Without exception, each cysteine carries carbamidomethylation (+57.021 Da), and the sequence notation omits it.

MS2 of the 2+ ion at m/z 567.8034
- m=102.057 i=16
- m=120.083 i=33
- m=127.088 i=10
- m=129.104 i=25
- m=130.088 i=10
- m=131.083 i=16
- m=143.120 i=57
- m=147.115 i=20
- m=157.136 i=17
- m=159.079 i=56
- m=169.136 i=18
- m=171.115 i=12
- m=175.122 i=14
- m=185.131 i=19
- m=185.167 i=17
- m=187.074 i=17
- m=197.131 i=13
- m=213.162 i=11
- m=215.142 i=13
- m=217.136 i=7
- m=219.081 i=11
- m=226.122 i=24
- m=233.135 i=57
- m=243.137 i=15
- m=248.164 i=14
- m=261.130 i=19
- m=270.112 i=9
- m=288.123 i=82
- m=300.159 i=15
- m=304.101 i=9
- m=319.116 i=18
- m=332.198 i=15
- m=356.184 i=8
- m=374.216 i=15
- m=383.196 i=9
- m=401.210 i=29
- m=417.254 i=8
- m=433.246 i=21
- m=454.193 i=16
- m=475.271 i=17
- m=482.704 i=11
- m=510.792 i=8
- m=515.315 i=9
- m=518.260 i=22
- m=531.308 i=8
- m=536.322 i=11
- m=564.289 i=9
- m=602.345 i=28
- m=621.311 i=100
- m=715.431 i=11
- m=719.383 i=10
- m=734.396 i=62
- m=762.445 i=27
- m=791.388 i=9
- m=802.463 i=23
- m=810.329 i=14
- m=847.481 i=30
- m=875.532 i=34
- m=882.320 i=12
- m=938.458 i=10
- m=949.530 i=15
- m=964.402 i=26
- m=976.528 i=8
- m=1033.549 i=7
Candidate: TGELLGMTGQK 0.99
Precursor error: +15.1 ppm; Explained intensity: 41%; Cleavages seen: 9 of 10; Measured neutral mass: 1133.592 Da
Matched peaks:
621.31 y6
288.12 b3
734.40 y7
159.08 b2
847.48 y8
401.21 b4
129.10 y1-H2O
433.25 y4
147.12 y1
102.06 imm E
131.08 a2
332.20 y3
300.16 GEL internal
130.09 y1-NH3
564.29 y5
383.20 b4-H2O
270.11 b3-H2O
976.53 y9
1033.55 y10

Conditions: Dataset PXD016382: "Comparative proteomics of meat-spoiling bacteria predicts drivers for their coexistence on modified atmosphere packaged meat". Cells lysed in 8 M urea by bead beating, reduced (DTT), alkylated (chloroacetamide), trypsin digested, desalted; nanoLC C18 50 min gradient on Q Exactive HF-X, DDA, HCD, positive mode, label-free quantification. Sample conditions: material: bacterial cells; medium: meat simulation medium; time: exponential growth phase. Enzyme used for proteolysis: trypsin. Setup: Q Exactive HF-X, HCD.